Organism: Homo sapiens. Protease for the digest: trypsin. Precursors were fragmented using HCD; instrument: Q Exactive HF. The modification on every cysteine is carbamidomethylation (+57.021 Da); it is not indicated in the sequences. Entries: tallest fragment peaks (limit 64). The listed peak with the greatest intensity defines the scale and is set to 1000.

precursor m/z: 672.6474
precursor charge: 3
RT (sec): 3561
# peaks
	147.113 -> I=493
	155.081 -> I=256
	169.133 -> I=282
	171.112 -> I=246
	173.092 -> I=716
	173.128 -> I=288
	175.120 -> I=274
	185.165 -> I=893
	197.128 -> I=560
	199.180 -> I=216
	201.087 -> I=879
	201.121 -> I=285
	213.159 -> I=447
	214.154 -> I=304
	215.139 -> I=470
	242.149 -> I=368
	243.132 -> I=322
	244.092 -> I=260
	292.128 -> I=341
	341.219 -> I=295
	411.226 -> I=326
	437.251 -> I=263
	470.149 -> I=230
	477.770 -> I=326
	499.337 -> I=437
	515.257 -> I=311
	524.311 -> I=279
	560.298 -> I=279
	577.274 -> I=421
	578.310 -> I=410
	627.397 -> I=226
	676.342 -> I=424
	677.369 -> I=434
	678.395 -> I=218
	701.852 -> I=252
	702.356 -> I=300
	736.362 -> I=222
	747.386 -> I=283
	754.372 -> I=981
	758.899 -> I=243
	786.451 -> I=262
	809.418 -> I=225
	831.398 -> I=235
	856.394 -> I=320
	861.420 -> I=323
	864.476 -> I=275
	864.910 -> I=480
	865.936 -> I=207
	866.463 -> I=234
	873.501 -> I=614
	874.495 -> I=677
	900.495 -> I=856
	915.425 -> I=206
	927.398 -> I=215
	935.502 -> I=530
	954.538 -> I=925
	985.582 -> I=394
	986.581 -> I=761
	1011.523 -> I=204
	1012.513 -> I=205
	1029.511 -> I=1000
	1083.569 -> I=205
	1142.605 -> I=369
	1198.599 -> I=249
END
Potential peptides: {"ATDPRPCEVENAVESWR": "probable"}
Mass error: +1.8 ppm
Share of listed intensity explained: 15%
Backbone bonds with an ion: 8 of 16
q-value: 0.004
Protein match: F-actin-capping protein subunit alpha-2 (CAPZA2, P47755)
Position in protein: 105-121
Observed mass: 2014.920 Da
Stretches of unproven order: A1-T2, P4-E8, V9-E10, E14-W16
Marked peaks:
m/z 155.081: b2-H2O
m/z 173.092: b2
m/z 175.120: y1
m/z 577.274: y4
m/z 676.342: y5
m/z 747.386: y6
m/z 856.394: y14-NH3^2
m/z 861.420: y7
m/z 864.910: y14^2
m/z 927.398: b8